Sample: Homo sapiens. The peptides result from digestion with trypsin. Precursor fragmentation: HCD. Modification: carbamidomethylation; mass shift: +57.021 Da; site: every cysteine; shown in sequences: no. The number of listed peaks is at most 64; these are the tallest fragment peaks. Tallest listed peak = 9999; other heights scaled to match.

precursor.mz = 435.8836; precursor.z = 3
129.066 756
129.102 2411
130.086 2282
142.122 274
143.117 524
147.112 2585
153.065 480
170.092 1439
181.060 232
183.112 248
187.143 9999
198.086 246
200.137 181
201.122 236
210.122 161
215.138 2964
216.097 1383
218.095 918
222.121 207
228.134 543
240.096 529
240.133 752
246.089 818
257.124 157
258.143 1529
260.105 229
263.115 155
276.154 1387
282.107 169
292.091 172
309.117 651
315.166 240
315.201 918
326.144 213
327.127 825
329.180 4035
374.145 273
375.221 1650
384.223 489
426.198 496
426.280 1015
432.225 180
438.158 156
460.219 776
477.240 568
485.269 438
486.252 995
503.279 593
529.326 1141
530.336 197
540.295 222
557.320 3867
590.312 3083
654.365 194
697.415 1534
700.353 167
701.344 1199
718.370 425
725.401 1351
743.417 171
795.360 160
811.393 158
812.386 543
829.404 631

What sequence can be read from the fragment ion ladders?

The precursor has m/z 435.8836 and charge 3+, which gives a neutral mass of 1304.629 Da.

The y series goes from the C-terminus, and its starting value is water plus a proton (19.018):
y1 147.112: +128.094 = K
y2 276.154: +129.042 = E
y3 375.221: +99.067 = V
y4 503.279: +128.058 = Q
y5 590.312: +87.033 = S
y6 718.370: +128.058 = Q
Spacing between the final y ion and MH+: 587.27 = a gap (residues unknown)

The b series goes from the N-terminus, and its starting value is a proton (1.007):
b2 215.138: +214.131 = possibly L/I + T (order not shown)
b3 329.180: +114.042 = N
b4 460.219: +131.039 = M

The complement of y 718.370 lies 128.05 from b 460.219: Q

That gives (214.131 Da)NMQQSQVEK; these steps do not settle the rest.

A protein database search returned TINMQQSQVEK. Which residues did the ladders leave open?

The gap of 214.131 is TI, calculated 214.132.
Whole peptide: calculated 1304.639 Da, measured 1304.629.

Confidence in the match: confident
What each peak is: 129.102 is y1-H2O; 130.086 is y1-NH3; 147.112 is y1; 187.143 is a2; 198.086 is int(QS-H2O); 200.137 is int(IN-CO); 215.138 is b2; 216.097 is int(QS); 218.095 is int(NM-CO); 228.134 is int(IN); 246.089 is int(NM); 257.124 is int(QQ); 258.143 is y2-H2O; 260.105 is int(MQ); 276.154 is y2; 315.166 is int(SQV); 329.180 is b3; 374.145 is int(NMQ); 375.221 is y3; 432.225 is a4; 460.219 is b4; 485.269 is y4-H2O; 486.252 is y4-NH3; 503.279 is y4; 590.312 is y5; 700.353 is y6-H2O; 701.344 is y6-NH3; 718.370 is y6; 829.404 is y7-NH3